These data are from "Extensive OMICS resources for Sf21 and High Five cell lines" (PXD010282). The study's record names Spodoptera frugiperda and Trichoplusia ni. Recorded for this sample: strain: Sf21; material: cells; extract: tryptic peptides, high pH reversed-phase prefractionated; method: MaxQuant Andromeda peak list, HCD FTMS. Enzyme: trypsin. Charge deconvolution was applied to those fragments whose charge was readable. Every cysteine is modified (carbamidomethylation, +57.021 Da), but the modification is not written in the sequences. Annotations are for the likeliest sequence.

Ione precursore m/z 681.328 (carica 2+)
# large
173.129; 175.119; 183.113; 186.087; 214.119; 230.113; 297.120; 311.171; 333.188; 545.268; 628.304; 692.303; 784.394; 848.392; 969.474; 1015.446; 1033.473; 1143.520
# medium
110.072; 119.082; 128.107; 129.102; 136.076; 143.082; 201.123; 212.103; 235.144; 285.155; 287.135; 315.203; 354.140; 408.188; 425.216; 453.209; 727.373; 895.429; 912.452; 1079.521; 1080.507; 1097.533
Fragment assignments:
mz,ion
175.119,y1 +R
333.188,y3 +GT
545.268,y5 +PD
692.303,y6 +M(+15.99)
848.392,y8 +GV
1033.473,y10 +GQ
201.123,b2 +VT
628.304,y6-CH4SO
727.373,y7-CH4SO
784.394,y8-CH4SO
912.452,y9-CH4SO
969.474,y10-CH4SO
1097.533,y11-CH4SO
1143.520,y11-H2O
183.113,b2-H2O
311.171,b3-H2O
173.129,a2
186.087,internal QG
212.103,internal TQ-H2O
230.113,internal TQ
285.155,internal QGV
287.135,internal TQG
Peptide matches: {"VTQGQGVM(+15.99)PDGTR": "99%"}
PTMs: oxidation on M8
Formula: C54H92N18O21S
Theoretical neutral mass: 1360.6405 Da
Explained intensity: 72%
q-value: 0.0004
Neutral mass: 1360.641 Da
Residues whose order the peaks leave open: V1-T2, G4-Q5, G6-V7, P9-D10, G11-T12